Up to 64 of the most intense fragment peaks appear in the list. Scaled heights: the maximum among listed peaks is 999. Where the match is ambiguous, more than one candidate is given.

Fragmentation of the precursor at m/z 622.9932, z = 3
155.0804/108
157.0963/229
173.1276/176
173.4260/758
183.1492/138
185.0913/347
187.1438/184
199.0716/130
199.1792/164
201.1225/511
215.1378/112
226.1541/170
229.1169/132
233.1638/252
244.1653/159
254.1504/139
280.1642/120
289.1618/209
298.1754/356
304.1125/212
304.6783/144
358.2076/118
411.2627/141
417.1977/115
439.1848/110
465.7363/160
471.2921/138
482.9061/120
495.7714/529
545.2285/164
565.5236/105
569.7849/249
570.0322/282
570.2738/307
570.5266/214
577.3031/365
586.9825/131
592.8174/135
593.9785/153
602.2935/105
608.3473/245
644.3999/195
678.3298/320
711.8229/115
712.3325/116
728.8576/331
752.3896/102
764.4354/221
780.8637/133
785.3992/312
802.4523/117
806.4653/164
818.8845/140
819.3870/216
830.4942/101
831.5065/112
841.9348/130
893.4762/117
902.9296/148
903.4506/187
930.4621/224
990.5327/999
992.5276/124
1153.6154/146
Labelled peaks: 244.1653 (y2), 358.2076 (y3), 471.2921 (y4), 608.3473 (y5), 304.6783 (y5^2+), 764.4354 (y7), 893.4762 (y8), 990.5327 (y9), 495.7714 (y9^2+), 577.3031 (y10^2+), 678.3298 (y12^2+), 728.8576 (y13^2+), 785.3992 (y14^2+), 841.9348 (y15^2+), 593.9785 (y16^3+), 185.0913 (b2), 298.1754 (b3), 411.2627 (b4), 226.1541 (y2-H2O), 280.1642 (b3-H2O), 157.0963 (a2), 187.1438 (internal LT-CO), 215.1378 (internal LT), 304.1125 (internal TSD), 417.1977 (internal LTSD)
Peptide matches:
* SPILTSDYPEGVHLNPK - 0.99
Formula: C84H131N21O27
Calculated mass: 1865.9523 Da
Precursor error: +2.9 ppm
Bonds covered: 13 of 16
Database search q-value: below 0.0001
Protein: Collagen-like protein (WMQ36_10465, A0ABV1D4U2)
Position in protein: 27-43
Neutral mass: 1865.958 Da

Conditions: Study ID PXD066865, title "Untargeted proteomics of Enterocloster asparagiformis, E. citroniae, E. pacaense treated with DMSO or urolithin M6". Recorded for this sample: material: cell lysate; treatment: vehicle (DMSO); time: 4 h. For digestion, trypsin was used. Note that the instrument was Orbitrap Fusion.